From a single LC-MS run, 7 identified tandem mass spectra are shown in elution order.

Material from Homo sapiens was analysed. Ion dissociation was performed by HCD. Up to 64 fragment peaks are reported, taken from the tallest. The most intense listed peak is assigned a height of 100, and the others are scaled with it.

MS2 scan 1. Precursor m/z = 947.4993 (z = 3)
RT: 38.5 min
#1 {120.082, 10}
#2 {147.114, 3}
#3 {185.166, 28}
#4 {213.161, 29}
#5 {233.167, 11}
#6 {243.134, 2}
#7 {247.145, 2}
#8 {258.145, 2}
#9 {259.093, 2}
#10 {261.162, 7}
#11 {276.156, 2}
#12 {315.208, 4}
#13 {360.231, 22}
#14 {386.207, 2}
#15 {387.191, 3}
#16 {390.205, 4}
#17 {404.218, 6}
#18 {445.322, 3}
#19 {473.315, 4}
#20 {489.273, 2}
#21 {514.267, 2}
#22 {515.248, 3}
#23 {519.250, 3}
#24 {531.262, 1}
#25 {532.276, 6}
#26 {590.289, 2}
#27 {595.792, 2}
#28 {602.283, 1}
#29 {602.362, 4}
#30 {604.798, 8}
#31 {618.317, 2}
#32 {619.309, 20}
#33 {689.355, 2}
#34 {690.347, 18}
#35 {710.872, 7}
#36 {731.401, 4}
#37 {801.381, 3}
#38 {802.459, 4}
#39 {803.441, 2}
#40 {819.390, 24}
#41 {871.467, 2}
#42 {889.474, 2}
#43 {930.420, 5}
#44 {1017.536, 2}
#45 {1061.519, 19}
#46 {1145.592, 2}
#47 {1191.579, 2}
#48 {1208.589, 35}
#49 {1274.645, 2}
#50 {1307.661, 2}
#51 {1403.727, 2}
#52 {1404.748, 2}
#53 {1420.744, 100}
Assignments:
  120.082 immonium F
  147.114 y1
  185.166 internal-IV-CO
  213.161 internal-IV
  233.167 internal-FL-CO
  243.134 internal-LE
  247.145 internal-VF
  258.145 y2-H2O
  259.093 internal-EE
  261.162 internal-FL
  276.156 y2
  360.231 internal-IVF
  386.207 y3-H2O
  387.191 y3-NH3
  390.205 internal-FLE
  404.218 y3
  473.315 internal-IVFL
  489.273 internal-VFLE
  514.267 y4-H2O
  515.248 y4-NH3
  519.250 internal-FLEE
  531.262 y9++
  532.276 y4
  595.792 y10-H2O++
  602.283 y5-NH3
  604.798 y10++
  619.309 y5
  690.347 y6
  801.381 y7-H2O
  803.441 y14++
  819.390 y7
  930.420 y8-H2O
  1061.519 y9
  1208.589 y10
  1307.661 y11
  1403.727 b13-NH3
Sequence: [Acetyl]-LRDHLLGVSDSGKIVFLEEASQQEK (confidence 0.90)
Elemental formula: C124H202N34O42; Explained intensity: 67%; Source protein: Guanine deaminase (GDA, Q9Y2T3); Location: 29-53; Measured neutral mass: 2839.476 Da

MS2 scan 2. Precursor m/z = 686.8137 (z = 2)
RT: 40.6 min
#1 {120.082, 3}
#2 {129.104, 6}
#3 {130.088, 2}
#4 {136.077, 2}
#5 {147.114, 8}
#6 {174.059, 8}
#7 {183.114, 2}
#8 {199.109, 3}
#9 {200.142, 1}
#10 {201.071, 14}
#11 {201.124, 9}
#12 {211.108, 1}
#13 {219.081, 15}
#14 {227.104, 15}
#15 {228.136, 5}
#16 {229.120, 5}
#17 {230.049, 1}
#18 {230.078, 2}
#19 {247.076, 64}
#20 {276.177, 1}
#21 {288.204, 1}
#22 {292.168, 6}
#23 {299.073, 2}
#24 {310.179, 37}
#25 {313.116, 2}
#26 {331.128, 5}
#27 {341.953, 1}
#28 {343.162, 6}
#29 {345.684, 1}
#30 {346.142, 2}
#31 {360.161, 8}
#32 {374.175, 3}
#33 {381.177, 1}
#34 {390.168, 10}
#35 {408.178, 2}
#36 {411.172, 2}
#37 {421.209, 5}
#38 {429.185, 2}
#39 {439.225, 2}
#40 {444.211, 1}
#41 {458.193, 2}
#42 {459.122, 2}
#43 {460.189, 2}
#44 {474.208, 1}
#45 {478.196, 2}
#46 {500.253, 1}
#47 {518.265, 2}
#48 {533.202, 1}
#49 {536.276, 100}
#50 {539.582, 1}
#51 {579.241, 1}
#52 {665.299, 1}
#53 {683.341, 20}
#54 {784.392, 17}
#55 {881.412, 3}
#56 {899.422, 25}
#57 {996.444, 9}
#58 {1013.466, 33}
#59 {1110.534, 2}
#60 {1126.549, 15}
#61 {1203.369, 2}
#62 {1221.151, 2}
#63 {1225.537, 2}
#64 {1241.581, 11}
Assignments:
  120.082 immonium F
  129.104 y1-H2O
  130.088 y1-NH3
  136.077 immonium Y
  147.114 y1
  199.109 internal-PE-CO
  200.142 internal-LN-CO
  201.124 internal-DL-CO
  219.081 a2
  227.104 internal-PE
  228.136 internal-LN
  229.120 internal-DL
  230.078 internal-ND
  247.076 b2
  292.168 y2-H2O
  310.179 y2
  313.116 internal-NDT-H2O
  331.128 internal-NDT
  343.162 internal-DLN
  360.161 b3
  374.175 internal-FPE
  390.168 internal-PEY
  421.209 y3-H2O
  439.225 y3
  444.211 internal-LNDT
  458.193 internal-DLND
  474.208 b4
  478.196 internal-NDTF
  518.265 y4-H2O
  536.276 y4
  683.341 y5
  784.392 y6
  881.412 y7-H2O
  899.422 y7
  996.444 y8-NH3
  1013.466 y8
  1126.549 y9
  1241.581 y10
Sequence: MDLNDTFPEYK (confidence 0.99)
Elemental formula: C61H89N13O21S; Explained intensity: 89%; Source protein: Guanine deaminase (GDA, Q9Y2T3); Location: 171-181; Measured neutral mass: 1371.613 Da

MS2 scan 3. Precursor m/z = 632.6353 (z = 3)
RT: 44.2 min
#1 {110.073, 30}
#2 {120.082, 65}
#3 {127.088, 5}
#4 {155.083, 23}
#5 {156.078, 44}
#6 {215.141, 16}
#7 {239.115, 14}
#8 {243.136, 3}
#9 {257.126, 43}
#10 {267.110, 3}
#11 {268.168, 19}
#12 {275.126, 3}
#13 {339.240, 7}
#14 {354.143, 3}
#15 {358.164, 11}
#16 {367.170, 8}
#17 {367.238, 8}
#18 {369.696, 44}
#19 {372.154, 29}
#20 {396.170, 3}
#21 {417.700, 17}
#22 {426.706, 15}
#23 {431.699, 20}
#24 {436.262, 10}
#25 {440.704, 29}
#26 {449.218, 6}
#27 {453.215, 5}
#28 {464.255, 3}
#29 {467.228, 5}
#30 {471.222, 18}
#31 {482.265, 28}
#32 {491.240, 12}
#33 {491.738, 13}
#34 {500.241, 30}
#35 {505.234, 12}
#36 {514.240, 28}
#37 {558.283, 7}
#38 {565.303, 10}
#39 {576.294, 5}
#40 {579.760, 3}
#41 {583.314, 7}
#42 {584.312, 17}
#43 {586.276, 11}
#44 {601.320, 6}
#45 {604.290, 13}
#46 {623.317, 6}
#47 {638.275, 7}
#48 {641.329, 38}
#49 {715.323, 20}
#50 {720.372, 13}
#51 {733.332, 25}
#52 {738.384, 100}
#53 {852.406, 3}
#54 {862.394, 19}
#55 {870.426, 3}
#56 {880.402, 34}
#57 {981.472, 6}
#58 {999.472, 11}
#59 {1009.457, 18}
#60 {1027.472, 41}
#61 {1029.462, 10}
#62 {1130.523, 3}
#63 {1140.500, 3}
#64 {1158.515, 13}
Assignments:
  110.073 immonium H
  120.082 immonium F
  127.088 internal-PG-CO
  155.083 internal-PG
  156.078 y1
  215.141 a2
  239.115 y2-H2O
  243.136 b2
  257.126 y2
  267.110 internal-HE
  268.168 internal-PGL
  275.126 internal-HH
  354.143 y3-H2O
  358.164 b6-H2O++
  367.170 b6++
  367.238 internal-PGLV
  369.696 y7++
  372.154 y3
  431.699 b7-H2O++
  440.704 b7++
  449.218 b4-H2O
  453.215 y4-H2O
  467.228 b4
  471.222 y4
  482.265 internal-PGLVD
  505.234 b8-H2O++
  514.240 b8++
  576.294 a5
  579.760 b9++
  583.314 internal-PGLVDT
  584.312 y5
  586.276 b5-H2O
  604.290 b5
  623.317 y6-H2O
  641.329 y6
  715.323 b6-H2O
  720.372 y7-H2O
  733.332 b6
  738.384 y7
  852.406 a7
  862.394 b7-H2O
  880.402 b7
  999.472 a8
  1009.457 b8-H2O
  1027.472 b8
  1130.523 a9
  1140.500 b9-H2O
  1158.515 b9
Sequence: ELSHHEFFMPGLVDTH (confidence 0.99)
Elemental formula: C86H122N22O25S; Explained intensity: 85%; Source protein: Guanine deaminase (GDA, Q9Y2T3); Location: 67-82; Measured neutral mass: 1894.884 Da

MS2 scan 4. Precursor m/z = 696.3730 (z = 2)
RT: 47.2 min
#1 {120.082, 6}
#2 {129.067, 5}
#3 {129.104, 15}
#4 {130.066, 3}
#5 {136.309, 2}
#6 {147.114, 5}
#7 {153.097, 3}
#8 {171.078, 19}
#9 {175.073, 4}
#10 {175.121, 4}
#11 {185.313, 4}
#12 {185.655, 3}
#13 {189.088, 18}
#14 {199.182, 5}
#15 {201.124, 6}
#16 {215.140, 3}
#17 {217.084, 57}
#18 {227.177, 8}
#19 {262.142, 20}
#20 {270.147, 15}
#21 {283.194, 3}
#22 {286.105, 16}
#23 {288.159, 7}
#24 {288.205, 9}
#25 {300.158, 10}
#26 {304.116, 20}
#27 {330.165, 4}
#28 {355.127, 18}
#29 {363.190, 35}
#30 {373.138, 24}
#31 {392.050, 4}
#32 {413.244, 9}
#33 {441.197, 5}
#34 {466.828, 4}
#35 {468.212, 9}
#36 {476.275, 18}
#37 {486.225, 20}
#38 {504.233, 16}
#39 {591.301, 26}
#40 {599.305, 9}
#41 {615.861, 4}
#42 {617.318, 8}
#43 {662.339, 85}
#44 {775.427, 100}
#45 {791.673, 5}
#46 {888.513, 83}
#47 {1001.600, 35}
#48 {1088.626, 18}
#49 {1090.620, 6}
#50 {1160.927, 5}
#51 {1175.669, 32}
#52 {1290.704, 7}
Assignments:
  129.104 y1-H2O
  147.114 y1
  175.073 internal-SS
  189.088 a2
  199.182 internal-LL-CO
  201.124 internal-SL
  215.140 internal-IT
  217.084 b2
  227.177 internal-LL
  262.142 y2
  270.147 internal-SSL-H2O
  286.105 b3-H2O
  288.159 internal-SSL
  300.158 internal-LAD
  304.116 b3
  363.190 y3
  373.138 b4-H2O
  413.244 internal-LLAD
  476.275 y4
  486.225 b5-H2O
  504.233 b5
  591.301 y5
  599.305 b6-H2O
  617.318 b6
  662.339 y6
  775.427 y7
  888.513 y8
  1001.600 y9
  1088.626 y10
  1175.669 y11
Sequence: TDSSLLLADITDK (confidence 0.99)
Elemental formula: C59H102N14O24; Explained intensity: 85%; Source protein: Guanine deaminase (GDA, Q9Y2T3); Location: 147-159; Measured neutral mass: 1390.731 Da

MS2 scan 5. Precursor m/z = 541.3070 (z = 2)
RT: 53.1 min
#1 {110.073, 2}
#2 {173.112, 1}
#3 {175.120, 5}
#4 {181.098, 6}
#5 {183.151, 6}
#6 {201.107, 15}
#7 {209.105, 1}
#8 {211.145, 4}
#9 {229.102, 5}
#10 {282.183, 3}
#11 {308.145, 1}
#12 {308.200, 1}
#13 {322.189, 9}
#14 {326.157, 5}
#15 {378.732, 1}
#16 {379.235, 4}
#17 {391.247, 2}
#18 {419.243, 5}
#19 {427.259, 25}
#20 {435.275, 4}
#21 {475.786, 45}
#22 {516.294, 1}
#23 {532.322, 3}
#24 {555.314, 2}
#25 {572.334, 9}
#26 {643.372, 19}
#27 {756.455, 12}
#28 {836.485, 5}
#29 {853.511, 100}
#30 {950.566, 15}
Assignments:
  110.073 immonium H
  175.120 y1
  183.151 internal-PL-CO
  201.107 a2
  209.105 internal-AH
  211.145 internal-PL
  229.102 b2
  282.183 internal-PLA
  308.145 b3-H2O
  308.200 internal-PPL
  322.189 y2
  326.157 b3
  378.732 y6++
  379.235 internal-PPLA
  419.243 internal-PLAH
  427.259 y7++
  435.275 y3
  475.786 y8++
  516.294 internal-PPLAH
  572.334 y4
  643.372 y5
  756.455 y6
  836.485 y7-NH3
  853.511 y7
  950.566 y8
Sequence: MPPLAHIFR (confidence 0.99)
Elemental formula: C51H80N14O10S; Explained intensity: 95%; Source protein: Guanine deaminase (GDA, Q9Y2T3); Location: 6-14; Measured neutral mass: 1080.599 Da

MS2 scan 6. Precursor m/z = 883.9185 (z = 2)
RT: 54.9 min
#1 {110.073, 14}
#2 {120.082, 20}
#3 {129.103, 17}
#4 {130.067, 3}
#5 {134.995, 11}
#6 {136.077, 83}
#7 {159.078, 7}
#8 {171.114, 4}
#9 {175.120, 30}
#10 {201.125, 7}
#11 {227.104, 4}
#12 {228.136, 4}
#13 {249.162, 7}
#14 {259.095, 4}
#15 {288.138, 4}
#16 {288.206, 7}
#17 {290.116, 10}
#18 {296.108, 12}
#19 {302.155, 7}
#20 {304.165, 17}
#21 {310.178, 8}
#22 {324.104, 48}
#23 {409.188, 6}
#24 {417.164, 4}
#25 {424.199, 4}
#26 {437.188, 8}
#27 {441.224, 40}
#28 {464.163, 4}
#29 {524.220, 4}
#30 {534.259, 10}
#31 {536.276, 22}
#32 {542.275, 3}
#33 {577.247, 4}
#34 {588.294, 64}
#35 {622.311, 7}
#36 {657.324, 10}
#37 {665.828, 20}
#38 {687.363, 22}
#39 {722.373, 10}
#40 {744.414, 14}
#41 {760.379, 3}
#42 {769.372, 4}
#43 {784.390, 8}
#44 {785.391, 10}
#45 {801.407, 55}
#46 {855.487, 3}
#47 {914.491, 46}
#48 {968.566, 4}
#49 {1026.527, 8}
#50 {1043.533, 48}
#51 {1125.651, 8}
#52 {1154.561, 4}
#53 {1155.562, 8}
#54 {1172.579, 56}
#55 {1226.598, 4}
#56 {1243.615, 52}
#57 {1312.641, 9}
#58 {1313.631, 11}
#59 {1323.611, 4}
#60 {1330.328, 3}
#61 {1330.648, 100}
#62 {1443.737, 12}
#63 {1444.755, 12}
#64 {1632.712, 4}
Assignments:
  110.073 immonium H
  120.082 immonium F
  136.077 immonium Y
  159.078 internal-SA
  175.120 y1
  201.125 internal-LS
  228.136 internal-LN
  259.095 internal-EE
  296.108 a2
  304.165 y2
  324.104 b2
  417.164 internal-SAEE
  424.199 y3-NH3
  437.188 b3
  441.224 y3
  524.220 b4
  577.247 b5-H2O
  588.294 y4
  622.311 y10++
  665.828 y11++
  687.363 y5
  722.373 y12++
  801.407 y6
  914.491 y7
  1043.533 y8
  1154.561 y9-H2O
  1155.562 y9-NH3
  1172.579 y9
  1226.598 y10-NH3
  1243.615 y10
  1312.641 y11-H2O
  1313.631 y11-NH3
  1330.648 y11
  1443.737 y12
Sequence: C[Carbamidomethyl]YLSAEELNVFHER (confidence 0.99)
Elemental formula: C77H115N21O25S; Explained intensity: 79%; Source protein: Guanine deaminase (GDA, Q9Y2T3); Location: 281-294; Measured neutral mass: 1765.822 Da

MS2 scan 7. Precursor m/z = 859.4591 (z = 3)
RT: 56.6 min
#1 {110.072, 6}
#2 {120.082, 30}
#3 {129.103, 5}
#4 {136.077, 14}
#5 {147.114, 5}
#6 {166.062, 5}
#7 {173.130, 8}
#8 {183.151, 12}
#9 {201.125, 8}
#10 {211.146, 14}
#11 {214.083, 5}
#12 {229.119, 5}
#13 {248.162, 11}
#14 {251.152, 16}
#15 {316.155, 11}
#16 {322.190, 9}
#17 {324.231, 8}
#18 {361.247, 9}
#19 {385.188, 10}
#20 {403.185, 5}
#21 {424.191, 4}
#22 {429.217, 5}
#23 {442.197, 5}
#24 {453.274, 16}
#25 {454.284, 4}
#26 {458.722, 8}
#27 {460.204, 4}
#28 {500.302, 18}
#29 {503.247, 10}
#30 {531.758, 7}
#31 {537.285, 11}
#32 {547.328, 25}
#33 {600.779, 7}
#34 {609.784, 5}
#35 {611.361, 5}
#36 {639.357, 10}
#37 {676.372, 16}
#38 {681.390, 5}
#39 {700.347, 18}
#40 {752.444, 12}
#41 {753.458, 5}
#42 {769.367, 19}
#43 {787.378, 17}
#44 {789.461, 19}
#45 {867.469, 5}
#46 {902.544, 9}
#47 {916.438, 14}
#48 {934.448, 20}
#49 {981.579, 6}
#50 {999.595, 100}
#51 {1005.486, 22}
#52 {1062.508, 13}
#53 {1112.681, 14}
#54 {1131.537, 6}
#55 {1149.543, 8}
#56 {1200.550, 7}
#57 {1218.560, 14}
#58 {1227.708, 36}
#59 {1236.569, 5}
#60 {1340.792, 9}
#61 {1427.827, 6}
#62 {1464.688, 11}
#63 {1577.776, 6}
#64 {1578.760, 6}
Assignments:
  110.072 immonium H
  120.082 immonium F
  129.103 y1-H2O
  136.077 immonium Y
  147.114 y1
  173.130 internal-SI-CO
  183.151 internal-LP-CO
  201.125 internal-SI
  211.146 internal-LP
  229.119 internal-ID
  248.162 y2
  251.152 b2
  316.155 internal-SID
  322.190 b3
  324.231 internal-LPL
  361.247 y3
  385.188 b7-H2O++
  403.185 internal-SSID
  429.217 internal-LEW
  453.274 internal-PLLE
  458.722 b8-H2O++
  500.302 y8++
  503.247 b9++
  531.758 b10++
  537.285 b5
  547.328 y4
  609.784 b12-H2O++
  639.357 internal-PLLEW
  676.372 y5
  700.347 b6
  752.444 internal-PLLEWL
  769.367 b7-H2O
  787.378 b7
  789.461 y6
  902.544 y7
  916.438 b8-H2O
  934.448 b8
  981.579 y8-H2O
  999.595 y8
  1005.486 b9
  1062.508 b10
  1112.681 y9
  1131.537 b11-H2O
  1149.543 b11
  1218.560 b12-H2O
  1227.708 y10
  1236.569 b12
  1340.792 y11
  1427.827 y12
  1464.688 b14
  1577.776 b15
Sequence: IHASQYSFAGSSIDLPLLEWLTK (confidence 0.99)
Elemental formula: C120H182N28O35; Explained intensity: 91%; Source protein: Guanine deaminase (GDA, Q9Y2T3); Location: 83-105; Measured neutral mass: 2575.355 Da